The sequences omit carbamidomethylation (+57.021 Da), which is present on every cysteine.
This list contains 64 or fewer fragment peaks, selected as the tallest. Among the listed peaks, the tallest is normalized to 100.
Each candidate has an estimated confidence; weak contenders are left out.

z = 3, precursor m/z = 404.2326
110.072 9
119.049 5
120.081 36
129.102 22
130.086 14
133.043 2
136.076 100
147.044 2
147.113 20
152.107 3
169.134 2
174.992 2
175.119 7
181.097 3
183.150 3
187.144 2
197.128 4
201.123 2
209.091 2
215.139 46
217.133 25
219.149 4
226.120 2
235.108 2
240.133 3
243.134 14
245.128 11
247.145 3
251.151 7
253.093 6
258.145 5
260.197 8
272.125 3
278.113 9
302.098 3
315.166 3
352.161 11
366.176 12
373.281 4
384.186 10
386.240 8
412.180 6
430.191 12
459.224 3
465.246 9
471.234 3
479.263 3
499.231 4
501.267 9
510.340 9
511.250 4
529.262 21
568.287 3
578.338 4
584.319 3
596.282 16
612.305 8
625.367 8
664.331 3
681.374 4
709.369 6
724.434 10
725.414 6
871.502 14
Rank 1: LEPFVDHLIK, very high, 99%
Calculated mass: 1209.6758 Da
Precursor error: +0.2 ppm
Explained intensity: 46%
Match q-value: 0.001
Protein: Zinc finger protein 723 isoform X5 (LOC118278826, A0A9R0E6Z1)
Species: Spodoptera frugiperda
Fragment matches: 215.139 is a2, 120.081 is imm. F, 129.102 is y1-H2O, 147.113 is y1, 596.282 is internal PFVDH, 871.502 is y7, 130.086 is y1-NH3, 243.134 is b2, 366.176 is internal DHL, 352.161 is internal VDH, 724.434 is y6, 465.246 is internal VDHL, 110.072 is imm. H, 510.340 is y4, 625.367 is y5, 260.197 is y2, 709.369 is internal PFVDHL, 499.231 is internal FVDH, 373.281 is y3, 459.224 is internal PFVD, 479.263 is internal DHLI, 187.144 is y3^2+

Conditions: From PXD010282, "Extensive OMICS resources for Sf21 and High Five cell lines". Organisms in this study: Spodoptera frugiperda and Trichoplusia ni. Digest: trypsin. The software merged each recognised isotope cluster into one peak at charge 1.